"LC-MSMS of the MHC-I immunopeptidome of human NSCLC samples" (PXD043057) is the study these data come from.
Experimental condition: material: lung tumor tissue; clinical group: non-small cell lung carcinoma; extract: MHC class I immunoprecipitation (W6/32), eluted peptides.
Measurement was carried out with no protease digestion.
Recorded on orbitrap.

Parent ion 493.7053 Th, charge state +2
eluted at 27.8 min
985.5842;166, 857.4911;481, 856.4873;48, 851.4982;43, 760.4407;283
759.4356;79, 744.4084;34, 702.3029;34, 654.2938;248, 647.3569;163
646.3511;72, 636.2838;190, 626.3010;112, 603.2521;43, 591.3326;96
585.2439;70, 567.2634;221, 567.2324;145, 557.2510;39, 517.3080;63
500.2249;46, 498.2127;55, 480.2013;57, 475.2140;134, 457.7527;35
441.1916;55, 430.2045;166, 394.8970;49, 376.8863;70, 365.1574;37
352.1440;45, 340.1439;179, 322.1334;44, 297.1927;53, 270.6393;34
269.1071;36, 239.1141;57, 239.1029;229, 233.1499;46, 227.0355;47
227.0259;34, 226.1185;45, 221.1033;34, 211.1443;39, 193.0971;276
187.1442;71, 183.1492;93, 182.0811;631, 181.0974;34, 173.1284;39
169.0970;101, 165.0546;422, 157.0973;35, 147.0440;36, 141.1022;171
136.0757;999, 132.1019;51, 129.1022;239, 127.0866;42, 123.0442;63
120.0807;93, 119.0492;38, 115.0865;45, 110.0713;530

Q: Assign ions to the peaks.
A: [(182.0811, "y(1)"), (239.1029, "y(2)"), (340.1439, "b(3)"), (441.1916, "b(4)"), (498.2127, "b(5)"), (585.2439, "b(6)"), (322.1334, "b(3)-H2O"), (480.2013, "b(5)-H2O"), (567.2324, "b(6)-H2O"), (557.2510, "a(6)"), (110.0713, "H immonium"), (136.0757, "Y immonium")]

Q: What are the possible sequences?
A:
1) AMHTGSYGY (99%)
Probable second peptide in the scan: KPLEASRAL, 2+, precursor 492.80. Ions: y(1) 132.1019, y(5) 517.3080, y(6) 646.3511, y(7) 759.4356, y(8) 856.4873